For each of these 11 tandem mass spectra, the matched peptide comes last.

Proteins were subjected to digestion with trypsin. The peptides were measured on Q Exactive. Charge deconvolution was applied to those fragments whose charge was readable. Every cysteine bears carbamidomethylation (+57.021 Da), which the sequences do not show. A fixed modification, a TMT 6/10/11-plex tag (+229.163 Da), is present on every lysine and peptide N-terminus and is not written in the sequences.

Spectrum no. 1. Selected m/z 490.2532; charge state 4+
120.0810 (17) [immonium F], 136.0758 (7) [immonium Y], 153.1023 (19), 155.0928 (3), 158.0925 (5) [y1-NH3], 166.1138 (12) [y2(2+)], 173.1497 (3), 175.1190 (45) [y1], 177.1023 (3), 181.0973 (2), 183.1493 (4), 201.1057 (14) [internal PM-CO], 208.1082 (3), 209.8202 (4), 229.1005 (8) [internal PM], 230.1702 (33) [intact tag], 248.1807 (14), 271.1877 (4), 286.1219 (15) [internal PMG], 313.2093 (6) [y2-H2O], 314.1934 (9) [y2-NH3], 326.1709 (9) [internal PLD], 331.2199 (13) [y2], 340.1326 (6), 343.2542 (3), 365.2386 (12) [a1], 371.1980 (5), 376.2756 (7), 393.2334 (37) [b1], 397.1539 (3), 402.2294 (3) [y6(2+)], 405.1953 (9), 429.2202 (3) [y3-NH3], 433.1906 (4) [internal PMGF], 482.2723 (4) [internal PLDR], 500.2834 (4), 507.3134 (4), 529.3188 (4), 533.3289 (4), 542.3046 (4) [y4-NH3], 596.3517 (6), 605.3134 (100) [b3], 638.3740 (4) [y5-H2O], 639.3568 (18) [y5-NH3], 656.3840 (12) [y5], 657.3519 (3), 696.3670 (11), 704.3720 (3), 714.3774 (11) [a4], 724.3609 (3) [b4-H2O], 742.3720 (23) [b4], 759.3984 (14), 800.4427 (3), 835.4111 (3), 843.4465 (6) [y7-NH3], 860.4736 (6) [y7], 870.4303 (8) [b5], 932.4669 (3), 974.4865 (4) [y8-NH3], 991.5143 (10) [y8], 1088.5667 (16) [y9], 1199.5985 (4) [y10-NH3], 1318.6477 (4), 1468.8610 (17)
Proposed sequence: YPDHQPMGFPLDRR
How sure: 0.99
Also possible: nothing close

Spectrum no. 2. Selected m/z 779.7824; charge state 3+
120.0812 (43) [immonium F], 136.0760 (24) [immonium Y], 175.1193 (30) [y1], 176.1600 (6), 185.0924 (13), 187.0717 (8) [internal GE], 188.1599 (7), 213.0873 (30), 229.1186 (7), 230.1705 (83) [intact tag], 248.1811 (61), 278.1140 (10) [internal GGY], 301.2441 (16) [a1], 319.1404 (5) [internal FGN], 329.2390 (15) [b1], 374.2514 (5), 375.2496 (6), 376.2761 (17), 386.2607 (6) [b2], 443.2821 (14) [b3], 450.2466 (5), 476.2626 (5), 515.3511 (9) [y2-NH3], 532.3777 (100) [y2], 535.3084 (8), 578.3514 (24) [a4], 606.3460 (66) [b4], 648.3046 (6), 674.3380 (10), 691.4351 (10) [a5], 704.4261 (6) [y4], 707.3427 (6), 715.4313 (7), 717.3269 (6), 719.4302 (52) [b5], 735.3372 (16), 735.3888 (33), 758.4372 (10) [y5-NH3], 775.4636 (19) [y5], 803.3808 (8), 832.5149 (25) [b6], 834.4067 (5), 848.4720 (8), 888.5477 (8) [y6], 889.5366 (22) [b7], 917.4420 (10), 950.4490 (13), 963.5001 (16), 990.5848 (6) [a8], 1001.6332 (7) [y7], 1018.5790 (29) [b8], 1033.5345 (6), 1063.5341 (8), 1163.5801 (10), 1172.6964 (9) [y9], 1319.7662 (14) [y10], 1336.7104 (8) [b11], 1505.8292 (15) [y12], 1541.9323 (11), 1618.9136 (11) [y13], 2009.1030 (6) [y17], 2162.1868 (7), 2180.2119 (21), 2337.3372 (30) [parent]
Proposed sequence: VGGYILGEFGNLIAGDKR
How sure: 0.99
Also possible: nothing close

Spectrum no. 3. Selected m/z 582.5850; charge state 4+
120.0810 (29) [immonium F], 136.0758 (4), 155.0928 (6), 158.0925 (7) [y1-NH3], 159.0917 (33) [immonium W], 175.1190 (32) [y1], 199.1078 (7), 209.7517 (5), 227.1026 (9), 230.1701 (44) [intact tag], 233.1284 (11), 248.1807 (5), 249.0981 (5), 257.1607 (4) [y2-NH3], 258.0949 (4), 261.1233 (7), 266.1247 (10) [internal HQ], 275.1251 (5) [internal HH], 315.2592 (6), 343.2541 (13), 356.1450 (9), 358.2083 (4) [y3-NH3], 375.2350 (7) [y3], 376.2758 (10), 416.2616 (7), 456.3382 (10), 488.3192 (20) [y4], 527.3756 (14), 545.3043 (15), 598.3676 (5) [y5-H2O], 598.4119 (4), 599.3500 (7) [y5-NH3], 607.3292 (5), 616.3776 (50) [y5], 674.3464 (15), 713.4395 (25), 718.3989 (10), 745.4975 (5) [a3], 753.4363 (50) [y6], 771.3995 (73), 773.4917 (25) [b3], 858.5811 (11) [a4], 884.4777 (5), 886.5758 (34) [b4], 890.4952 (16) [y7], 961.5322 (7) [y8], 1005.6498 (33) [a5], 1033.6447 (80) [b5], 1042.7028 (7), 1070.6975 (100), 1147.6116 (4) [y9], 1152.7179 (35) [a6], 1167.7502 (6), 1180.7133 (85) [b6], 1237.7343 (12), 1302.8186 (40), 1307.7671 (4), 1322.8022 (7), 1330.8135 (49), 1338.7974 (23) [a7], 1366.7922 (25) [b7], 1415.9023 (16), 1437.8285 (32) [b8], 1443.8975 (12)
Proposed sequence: KGELFFWAHHQLTVR
How sure: 0.99
Also possible: nothing close

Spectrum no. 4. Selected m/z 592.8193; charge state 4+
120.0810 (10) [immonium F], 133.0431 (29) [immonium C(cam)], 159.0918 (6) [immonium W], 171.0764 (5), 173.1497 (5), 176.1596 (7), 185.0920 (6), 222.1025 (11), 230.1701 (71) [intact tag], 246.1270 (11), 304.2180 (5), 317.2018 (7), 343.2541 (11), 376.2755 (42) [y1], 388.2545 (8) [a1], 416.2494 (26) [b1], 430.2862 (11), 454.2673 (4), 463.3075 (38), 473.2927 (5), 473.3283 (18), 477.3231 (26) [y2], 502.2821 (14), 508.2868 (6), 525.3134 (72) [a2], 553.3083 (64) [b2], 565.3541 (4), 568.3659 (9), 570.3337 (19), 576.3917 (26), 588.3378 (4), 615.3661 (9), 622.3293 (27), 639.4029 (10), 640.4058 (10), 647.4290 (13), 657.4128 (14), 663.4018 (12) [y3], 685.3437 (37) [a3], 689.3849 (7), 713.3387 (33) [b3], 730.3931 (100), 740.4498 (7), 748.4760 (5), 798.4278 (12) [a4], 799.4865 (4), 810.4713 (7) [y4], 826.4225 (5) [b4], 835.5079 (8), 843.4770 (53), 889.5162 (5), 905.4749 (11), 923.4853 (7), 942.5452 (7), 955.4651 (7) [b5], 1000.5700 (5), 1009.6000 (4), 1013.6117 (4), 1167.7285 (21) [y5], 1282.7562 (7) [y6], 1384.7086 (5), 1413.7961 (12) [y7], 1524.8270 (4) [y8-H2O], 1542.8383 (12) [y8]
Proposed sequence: WHCIEMDKFWTK
How sure: 0.99
Also possible: nothing close

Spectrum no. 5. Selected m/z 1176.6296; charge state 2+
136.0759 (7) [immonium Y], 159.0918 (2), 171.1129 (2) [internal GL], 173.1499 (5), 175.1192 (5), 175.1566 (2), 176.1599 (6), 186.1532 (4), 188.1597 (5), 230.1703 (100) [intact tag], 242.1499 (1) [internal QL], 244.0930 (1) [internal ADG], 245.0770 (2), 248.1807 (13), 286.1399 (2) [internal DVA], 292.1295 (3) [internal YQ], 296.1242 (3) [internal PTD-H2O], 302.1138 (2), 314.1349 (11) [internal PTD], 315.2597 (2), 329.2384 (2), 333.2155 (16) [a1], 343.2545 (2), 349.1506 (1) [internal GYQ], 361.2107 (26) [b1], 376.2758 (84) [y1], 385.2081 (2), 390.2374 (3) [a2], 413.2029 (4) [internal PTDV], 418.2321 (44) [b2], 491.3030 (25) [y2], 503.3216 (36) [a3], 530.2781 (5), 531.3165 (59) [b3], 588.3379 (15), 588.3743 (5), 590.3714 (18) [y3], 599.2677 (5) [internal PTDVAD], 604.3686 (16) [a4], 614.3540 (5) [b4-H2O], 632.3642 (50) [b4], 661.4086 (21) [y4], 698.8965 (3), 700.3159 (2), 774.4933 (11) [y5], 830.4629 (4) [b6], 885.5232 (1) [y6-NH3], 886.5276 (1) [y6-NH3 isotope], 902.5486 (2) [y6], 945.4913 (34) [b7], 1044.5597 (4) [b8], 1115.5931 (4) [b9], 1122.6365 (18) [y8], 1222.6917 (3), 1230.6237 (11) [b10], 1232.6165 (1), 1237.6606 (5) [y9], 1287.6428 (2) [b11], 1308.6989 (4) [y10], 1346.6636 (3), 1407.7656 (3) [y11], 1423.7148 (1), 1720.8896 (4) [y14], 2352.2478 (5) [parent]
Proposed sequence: MGLTPTDVADGYQLAVDK
How sure: 0.99
Also possible: nothing close

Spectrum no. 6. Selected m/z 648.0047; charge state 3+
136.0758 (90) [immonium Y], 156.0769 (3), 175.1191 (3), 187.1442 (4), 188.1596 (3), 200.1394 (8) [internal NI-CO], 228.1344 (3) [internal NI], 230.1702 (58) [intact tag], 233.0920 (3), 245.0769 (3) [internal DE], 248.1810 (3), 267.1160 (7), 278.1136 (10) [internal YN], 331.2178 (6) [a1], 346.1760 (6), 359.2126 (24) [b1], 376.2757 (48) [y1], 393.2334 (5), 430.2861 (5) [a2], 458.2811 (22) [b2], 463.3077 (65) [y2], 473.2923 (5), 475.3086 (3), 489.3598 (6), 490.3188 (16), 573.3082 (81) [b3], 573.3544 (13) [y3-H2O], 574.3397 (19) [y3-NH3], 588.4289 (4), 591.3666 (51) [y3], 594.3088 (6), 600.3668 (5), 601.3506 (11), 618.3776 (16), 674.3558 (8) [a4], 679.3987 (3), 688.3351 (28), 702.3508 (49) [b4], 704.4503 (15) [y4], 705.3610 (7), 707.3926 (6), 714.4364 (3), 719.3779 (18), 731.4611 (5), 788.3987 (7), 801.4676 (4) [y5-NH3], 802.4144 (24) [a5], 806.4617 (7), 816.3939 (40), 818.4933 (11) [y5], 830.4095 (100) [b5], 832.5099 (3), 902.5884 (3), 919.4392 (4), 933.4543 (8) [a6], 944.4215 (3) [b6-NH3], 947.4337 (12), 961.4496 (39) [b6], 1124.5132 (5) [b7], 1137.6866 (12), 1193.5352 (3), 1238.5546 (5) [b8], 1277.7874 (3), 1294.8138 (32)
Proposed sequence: EVDEQMYNIQSK
How sure: 0.99
Also possible: nothing close

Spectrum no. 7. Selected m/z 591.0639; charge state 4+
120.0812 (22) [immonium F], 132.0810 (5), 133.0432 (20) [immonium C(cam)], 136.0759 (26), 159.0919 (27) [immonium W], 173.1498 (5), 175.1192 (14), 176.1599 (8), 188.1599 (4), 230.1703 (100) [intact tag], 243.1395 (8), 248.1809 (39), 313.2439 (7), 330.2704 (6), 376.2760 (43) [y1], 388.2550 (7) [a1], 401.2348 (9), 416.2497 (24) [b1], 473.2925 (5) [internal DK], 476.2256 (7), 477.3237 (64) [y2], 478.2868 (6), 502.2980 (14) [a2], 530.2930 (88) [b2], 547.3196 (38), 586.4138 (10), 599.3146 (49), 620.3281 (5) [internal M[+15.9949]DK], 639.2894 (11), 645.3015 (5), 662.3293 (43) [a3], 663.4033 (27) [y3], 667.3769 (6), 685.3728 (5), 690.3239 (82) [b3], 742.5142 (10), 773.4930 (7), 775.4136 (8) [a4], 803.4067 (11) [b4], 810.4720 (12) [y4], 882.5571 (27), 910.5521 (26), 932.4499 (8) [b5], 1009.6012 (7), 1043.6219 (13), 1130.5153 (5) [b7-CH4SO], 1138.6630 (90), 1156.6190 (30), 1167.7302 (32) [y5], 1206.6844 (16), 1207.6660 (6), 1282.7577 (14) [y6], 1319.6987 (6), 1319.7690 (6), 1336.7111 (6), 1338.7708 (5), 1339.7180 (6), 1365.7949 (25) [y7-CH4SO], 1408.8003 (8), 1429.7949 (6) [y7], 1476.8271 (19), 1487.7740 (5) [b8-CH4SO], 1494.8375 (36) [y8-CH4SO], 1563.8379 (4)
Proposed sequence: WNCIEM[+15.9949]DKFWTK
How sure: 0.99
Also possible: nothing close

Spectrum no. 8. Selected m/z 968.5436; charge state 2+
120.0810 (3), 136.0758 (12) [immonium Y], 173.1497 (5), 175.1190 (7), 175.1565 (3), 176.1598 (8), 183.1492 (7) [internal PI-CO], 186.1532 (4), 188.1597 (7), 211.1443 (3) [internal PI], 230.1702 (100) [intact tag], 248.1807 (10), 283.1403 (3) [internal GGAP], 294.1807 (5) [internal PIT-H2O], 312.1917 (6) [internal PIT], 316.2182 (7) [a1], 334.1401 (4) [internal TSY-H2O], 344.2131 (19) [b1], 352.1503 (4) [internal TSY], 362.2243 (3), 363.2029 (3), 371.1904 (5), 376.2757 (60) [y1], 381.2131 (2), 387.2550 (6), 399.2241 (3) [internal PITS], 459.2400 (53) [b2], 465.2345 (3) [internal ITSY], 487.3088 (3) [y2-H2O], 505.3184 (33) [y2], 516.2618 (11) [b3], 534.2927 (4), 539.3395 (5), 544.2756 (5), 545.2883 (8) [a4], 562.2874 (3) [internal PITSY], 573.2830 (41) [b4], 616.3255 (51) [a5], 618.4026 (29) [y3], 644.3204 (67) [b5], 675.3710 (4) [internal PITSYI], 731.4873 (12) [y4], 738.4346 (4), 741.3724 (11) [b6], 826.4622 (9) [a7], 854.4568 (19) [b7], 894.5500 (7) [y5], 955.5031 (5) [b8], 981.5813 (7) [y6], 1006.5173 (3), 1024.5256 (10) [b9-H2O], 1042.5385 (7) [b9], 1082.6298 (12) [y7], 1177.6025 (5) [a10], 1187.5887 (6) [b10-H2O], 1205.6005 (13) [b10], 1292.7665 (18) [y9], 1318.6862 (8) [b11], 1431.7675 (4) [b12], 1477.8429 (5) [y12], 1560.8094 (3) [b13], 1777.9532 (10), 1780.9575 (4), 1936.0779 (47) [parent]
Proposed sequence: NDGGAPITSYIIEK
How sure: 0.99
Also possible: nothing close

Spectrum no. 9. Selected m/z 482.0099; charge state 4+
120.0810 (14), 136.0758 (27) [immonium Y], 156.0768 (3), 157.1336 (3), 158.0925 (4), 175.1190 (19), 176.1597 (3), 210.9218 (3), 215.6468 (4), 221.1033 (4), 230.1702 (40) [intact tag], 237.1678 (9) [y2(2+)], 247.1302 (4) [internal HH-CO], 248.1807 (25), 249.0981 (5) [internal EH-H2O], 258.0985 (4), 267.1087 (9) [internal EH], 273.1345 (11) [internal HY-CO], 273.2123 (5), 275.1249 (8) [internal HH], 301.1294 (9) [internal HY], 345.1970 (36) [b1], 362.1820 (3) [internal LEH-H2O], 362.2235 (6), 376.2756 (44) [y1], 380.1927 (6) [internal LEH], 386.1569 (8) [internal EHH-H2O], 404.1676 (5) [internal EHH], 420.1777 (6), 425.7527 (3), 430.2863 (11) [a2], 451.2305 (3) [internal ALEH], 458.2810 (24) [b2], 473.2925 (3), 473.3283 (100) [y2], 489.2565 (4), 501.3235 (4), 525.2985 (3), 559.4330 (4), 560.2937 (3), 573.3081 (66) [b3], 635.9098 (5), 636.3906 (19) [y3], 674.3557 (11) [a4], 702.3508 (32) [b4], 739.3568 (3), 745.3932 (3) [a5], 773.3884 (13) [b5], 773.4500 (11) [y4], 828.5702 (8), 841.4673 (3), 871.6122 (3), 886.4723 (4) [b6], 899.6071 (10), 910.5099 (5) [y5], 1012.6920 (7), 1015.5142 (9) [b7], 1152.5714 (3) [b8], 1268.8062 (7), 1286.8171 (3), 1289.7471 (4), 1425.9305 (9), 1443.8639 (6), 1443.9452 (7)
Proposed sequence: DIDEALEHHYPK
How sure: 0.99
Also possible: nothing close

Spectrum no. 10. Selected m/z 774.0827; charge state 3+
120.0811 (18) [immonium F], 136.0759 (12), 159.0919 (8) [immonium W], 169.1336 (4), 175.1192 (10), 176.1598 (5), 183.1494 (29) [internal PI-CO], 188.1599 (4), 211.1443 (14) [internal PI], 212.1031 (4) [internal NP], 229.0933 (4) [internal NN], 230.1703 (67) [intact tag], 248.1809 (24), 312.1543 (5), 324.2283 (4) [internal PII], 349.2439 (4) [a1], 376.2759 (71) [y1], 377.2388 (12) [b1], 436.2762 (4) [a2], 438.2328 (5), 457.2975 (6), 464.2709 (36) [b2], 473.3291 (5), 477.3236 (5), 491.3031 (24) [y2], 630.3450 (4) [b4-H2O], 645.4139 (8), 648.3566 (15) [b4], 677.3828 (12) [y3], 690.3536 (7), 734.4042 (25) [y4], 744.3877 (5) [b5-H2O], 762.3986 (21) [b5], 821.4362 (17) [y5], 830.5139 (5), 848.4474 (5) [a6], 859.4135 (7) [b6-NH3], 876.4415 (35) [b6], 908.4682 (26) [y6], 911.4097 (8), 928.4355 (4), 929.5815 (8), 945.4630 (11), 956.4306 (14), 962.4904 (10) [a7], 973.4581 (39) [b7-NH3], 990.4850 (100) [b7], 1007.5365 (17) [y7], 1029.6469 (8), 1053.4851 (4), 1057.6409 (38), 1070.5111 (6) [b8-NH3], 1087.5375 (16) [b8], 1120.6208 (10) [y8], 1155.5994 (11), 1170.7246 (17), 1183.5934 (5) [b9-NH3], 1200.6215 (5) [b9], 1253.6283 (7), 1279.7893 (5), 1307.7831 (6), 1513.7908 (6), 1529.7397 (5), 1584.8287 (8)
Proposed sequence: FSPSNNNPIIVSSGWDK
How sure: 0.99
Also possible: nothing close

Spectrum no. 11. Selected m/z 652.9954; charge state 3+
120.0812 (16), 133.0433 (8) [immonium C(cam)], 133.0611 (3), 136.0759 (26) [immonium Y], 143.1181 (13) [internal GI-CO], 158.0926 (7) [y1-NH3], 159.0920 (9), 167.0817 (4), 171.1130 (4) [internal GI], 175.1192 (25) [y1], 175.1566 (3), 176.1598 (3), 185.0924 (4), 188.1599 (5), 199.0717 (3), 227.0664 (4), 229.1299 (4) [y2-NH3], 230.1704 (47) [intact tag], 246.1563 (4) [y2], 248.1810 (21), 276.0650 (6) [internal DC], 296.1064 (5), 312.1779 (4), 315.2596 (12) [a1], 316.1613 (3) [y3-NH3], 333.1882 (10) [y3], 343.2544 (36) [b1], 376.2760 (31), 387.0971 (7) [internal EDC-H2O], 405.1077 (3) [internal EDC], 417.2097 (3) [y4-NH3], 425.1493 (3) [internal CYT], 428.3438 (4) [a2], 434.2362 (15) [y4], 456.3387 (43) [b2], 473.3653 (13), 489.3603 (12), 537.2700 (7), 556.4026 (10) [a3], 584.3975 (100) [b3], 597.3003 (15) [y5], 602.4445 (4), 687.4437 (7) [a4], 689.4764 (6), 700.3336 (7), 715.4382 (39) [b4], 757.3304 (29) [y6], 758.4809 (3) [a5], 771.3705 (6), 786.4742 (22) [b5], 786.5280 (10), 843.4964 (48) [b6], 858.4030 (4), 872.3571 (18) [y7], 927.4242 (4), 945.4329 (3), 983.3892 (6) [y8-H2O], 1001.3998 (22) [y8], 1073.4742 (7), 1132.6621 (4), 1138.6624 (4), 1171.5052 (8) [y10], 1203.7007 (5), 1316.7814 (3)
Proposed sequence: LLQMAGIEDCYTSAR
How sure: 0.99
Also possible: nothing close